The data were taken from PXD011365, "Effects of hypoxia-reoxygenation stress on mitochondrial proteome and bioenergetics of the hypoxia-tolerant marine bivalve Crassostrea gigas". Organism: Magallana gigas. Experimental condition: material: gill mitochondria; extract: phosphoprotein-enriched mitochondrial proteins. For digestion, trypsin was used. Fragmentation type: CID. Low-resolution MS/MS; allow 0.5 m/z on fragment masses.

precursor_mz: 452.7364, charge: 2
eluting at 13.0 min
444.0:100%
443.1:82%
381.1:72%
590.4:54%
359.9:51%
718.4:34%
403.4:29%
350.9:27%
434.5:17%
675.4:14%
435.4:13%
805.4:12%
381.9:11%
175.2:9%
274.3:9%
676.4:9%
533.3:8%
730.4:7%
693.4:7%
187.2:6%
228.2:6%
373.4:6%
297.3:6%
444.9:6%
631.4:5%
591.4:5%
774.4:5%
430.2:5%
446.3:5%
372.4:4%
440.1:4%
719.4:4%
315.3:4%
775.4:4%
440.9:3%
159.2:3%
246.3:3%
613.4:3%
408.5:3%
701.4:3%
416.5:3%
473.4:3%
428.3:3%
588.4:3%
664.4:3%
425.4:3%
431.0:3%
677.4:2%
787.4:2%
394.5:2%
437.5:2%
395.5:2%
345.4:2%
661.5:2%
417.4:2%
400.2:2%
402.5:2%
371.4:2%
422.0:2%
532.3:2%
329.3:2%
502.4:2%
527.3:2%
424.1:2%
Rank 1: VSQGC[+57.0215]VVR, very high, 99%
Mods: carbamidomethylation on C5
Precursor mass error: -1.5 ppm
Bond coverage: 7 of 7
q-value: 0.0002
Matched peaks: a2 at 159.2, y1 at 175.2, b2 at 187.2, y2 at 274.3, b3 at 315.3, y6++ at 359.9, b4 at 372.4, y3 at 373.4, y7++ at 403.4, precursor-H2O++ at 444.0, b5 at 532.3, y4 at 533.3, y5 at 590.4, y5 iso1 at 591.4, b6-H2O at 613.4, b6 at 631.4, y6-NH3 at 701.4, y6 at 718.4, y6 iso1 at 719.4, b7 at 730.4, y7 at 805.4